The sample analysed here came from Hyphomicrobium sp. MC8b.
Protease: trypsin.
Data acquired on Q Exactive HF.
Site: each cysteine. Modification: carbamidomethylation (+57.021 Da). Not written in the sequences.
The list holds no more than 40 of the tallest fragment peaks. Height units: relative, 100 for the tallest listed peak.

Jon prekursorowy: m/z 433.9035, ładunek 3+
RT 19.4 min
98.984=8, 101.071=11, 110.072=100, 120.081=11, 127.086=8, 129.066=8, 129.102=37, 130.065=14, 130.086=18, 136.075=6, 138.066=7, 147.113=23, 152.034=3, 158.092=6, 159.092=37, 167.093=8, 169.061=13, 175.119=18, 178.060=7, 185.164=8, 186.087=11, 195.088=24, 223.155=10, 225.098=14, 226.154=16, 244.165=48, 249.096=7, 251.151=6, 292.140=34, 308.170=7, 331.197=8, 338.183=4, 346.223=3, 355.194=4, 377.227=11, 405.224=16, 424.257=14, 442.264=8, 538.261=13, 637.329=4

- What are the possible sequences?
  PGHILWQHSPK
Confidence: 99%

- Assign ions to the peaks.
  147.11 is y1 | 244.17 is y2 | 331.20 is y3 | 292.14 is b3 | 405.22 is b4 | 129.10 is y1-H2O | 130.09 is y1-NH3 | 226.15 is y2-H2O | 127.09 is a2 | 377.23 is a4 | 167.09 is int(GH-CO) | 195.09 is int(GH) | 223.16 is int(HI-CO) | 225.10 is int(HS) | 251.15 is int(HI) | 308.17 is int(GHI) | 101.07 is Q immonium | 110.07 is H immonium | 159.09 is W immonium